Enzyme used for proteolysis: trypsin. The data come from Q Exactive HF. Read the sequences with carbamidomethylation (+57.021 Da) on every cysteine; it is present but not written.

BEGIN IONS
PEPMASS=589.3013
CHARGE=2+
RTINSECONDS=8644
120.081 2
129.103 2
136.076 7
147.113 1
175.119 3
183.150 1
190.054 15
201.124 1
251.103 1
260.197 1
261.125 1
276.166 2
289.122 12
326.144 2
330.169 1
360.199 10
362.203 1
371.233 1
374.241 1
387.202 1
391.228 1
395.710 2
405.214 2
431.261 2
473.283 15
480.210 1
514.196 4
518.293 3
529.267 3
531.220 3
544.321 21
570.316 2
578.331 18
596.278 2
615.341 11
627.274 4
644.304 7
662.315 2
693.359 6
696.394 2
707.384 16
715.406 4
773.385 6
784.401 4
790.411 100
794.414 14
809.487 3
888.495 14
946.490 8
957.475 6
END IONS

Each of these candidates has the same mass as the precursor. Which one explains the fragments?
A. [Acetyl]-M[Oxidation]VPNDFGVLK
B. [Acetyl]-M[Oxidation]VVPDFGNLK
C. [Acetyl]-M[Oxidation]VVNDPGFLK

[Acetyl]-M[Oxidation]VVPDFGNLK, candidate B.

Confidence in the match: 0.99
Marked peaks:
* 120.081 = immonium F
* 129.103 = y1-H2O
* 147.113 = y1
* 190.054 = b1
* 260.197 = y2
* 261.125 = a2
* 289.122 = b2
* 360.199 = a3
* 374.241 = y3
* 395.710 = y7²⁺
* 431.261 = y4
* 531.220 = int. PDFGN
* 578.331 = y5
* 644.304 = int. PDFGNL
* 693.359 = y6
* 773.385 = y7-NH3
* 790.411 = y7
Apparently also in the isolation window: IPIKLEDYSYALGQR, charge 3, m/z 589.32; its peaks: y1 175.119, y4 473.283, y5 544.321, y6 707.384, y7 794.414, y8 957.475